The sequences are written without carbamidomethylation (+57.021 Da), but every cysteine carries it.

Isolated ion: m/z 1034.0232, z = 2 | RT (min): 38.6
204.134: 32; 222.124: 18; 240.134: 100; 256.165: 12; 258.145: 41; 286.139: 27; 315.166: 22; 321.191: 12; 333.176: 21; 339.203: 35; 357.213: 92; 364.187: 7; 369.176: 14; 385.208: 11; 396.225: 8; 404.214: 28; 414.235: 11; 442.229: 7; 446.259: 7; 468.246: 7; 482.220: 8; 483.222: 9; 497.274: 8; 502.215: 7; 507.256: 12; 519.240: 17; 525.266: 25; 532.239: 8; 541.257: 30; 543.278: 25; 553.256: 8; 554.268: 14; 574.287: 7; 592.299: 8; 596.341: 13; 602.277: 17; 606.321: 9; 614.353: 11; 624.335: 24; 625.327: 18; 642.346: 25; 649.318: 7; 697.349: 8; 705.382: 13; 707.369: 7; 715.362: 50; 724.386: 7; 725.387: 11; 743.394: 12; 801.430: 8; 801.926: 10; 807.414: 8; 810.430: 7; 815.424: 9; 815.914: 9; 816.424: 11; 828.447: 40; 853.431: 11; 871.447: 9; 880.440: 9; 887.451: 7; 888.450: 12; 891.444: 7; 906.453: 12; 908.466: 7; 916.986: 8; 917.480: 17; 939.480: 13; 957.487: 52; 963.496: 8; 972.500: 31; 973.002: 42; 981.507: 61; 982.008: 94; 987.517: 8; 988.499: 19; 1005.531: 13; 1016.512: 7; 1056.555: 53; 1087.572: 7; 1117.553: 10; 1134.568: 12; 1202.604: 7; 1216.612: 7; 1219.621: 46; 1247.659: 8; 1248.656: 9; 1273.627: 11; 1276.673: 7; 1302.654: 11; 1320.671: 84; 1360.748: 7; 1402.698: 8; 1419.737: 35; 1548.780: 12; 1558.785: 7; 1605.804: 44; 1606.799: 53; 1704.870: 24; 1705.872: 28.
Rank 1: none found

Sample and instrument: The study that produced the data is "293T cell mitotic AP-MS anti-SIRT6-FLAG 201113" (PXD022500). Organism(s): Homo sapiens. Sample conditions: strain: HEK293T; material: cells; treatment: paclitaxel (mitotic arrest); time: mitosis; medium: DMEM with 10% fetal bovine serum; extract: anti-FLAG immunoprecipitation, in-gel digest. Digestion enzyme: trypsin. Peptides were fragmented with HCD and the spectra were recorded on Q Exactive HF.